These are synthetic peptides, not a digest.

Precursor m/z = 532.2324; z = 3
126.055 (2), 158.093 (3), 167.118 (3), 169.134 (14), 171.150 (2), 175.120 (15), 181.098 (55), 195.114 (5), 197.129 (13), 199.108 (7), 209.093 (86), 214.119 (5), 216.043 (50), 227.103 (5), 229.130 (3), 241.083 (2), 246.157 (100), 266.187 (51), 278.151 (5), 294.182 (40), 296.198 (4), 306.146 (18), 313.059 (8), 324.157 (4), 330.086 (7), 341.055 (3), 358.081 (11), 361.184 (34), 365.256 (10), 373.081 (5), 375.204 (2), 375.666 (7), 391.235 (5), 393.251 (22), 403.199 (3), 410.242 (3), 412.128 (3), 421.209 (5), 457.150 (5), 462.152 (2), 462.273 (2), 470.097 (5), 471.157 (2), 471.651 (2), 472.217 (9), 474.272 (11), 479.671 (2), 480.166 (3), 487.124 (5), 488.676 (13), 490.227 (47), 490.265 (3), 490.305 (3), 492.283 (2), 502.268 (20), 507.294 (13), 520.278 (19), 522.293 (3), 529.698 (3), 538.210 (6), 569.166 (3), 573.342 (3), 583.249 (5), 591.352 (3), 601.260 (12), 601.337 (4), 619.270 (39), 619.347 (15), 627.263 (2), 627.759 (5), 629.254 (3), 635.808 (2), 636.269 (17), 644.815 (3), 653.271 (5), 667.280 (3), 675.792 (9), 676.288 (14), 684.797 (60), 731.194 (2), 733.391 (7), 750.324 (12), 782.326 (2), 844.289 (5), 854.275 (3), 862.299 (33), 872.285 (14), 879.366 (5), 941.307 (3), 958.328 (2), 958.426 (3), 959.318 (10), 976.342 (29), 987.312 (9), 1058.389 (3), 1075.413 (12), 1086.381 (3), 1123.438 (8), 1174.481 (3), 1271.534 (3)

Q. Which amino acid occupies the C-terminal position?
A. R = arginine.

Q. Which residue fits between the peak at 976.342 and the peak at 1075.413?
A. That is a gap of 99.071, so it matches valine (V) (residue mass 99.068).

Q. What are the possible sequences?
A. EPPPVVNY(+79.97)EEDAR
Probability: 0.99

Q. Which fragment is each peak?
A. y1-NH3 (158.093) | internal-PP-CO (167.118) | internal-PV-CO (169.134) | y1 (175.120) | y3^2 (181.098) | internal-PP (195.114) | internal-PV (197.129) | a2 (199.108) | b2-H2O (209.093) | internal-VN (214.119) | imm Y(ph) (216.043) | b2 (227.103) | y2-NH3 (229.130) | y2 (246.157) | internal-PPV (294.182) | internal-PVV (296.198) | b3-H2O (306.146) | b3 (324.157) | internal-NY(+79.97)-CO (330.086) | internal-NY(+79.97) (358.081) | y3 (361.184) | internal-Y(+79.97)E (373.081) | internal-PPPV (391.235) | internal-PPVV (393.251) | b4-H2O (403.199) | internal-PVVN (410.242) | b4 (421.209) | internal-VNY(+79.97) (457.150) | y4-H2O (472.217) | y7-H2O^2 (479.671) | y7-NH3^2 (480.166) | internal-NY(+79.97)E (487.124) | y7^2 (488.676) | y4 (490.227) | internal-PPPVV (490.305) | a5 (492.283) | b5-H2O (502.268) | internal-PPVVN (507.294) | b5 (520.278) | y8-NH3^2 (529.698) | y8^2 (538.210) | a6 (591.352) | y5-H2O (601.260) | b6-H2O (601.337) | y5 (619.270) | b6 (619.347) | y10-H2O^2 (627.263) | y10-NH3^2 (627.759) | y10^2 (636.269) | internal-PVVNY(+79.97) (653.271) | y11-H2O^2 (675.792) | y11-NH3^2 (676.288) | y11^2 (684.797) | b7 (733.391) | internal-PPVVNY(+79.97) (750.324) | y6-H2O (844.289) | y6 (862.299) | y7-H2O (958.328) | y7-NH3 (959.318) | y7 (976.342) | y8-NH3 (1058.389) | y8 (1075.413) | y9 (1174.481) | y10 (1271.534)

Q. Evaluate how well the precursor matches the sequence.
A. theoretical_mz=532.2310; error=+2.6 ppm.

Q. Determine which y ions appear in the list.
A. y1, y2, y3, y4, y5, y6, y7, y8, y9, y10 and y11.

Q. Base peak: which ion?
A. Peak m/z 246.157 -> y2: the last 2 residues (AR), charge 1+.